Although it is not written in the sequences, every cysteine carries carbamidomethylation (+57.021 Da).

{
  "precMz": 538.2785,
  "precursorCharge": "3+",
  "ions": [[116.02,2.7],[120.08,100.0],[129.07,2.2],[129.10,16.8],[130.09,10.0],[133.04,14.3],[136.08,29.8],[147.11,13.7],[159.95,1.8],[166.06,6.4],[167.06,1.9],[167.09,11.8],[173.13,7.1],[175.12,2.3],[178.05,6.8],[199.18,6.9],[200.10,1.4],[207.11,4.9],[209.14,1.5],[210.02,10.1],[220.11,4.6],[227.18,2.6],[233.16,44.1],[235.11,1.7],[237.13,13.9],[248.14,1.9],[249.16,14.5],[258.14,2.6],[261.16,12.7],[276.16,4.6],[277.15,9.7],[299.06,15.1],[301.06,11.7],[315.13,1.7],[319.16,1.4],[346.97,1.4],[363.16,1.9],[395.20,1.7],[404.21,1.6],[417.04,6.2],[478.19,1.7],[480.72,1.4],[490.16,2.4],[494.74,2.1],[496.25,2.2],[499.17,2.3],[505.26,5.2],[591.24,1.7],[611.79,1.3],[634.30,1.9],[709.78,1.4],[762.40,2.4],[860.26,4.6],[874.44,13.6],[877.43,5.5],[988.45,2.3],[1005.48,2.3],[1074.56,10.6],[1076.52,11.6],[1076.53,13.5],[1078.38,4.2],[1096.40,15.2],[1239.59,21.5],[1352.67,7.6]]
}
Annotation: 147.11 (y1+), 276.16 (y2+), 404.21 (y3+), 505.26 (y4+), 634.30 (y5+), 762.40 (y6+), 877.43 (y7+), 1005.48 (y8+), 1076.53 (y9+), 1239.59 (y10+), 1352.67 (y11+), 261.16 (b2+), 129.10 (y1-H2O+), 130.09 (y1-NH3+), 258.14 (y2-H2O+), 988.45 (y8-NH3+), 494.74 (y8-NH3++), 611.79 (y10-NH3++), 233.16 (a2+), 199.18 (int LI-CO), 200.10 (int AQ), 207.11 (int YA-CO), 227.18 (int LI), 235.11 (int YA), 249.16 (int IY-CO), 277.15 (int IY), 315.13 (int AQD), 478.19 (int YAQD), 120.08 (immonium F), 136.08 (immonium Y)
Possible sequences:
  FLIYAQDKETQEK (0.99)
Modified residues: none | Chemical formula: C73H113N17O24 | Backbone bonds with an ion: 11 of 12 | Species: Homo sapiens | Measured neutral mass: 1611.814 Da | Order not shown by the fragments: F1-L2

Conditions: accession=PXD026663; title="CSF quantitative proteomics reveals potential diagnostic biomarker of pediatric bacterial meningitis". Organism: Homo sapiens. Conditions of this sample: material: cerebrospinal fluid. The protease used was trypsin. Acquisition instrument: Q Exactive. Note that fragments of known charge are reported as if singly charged.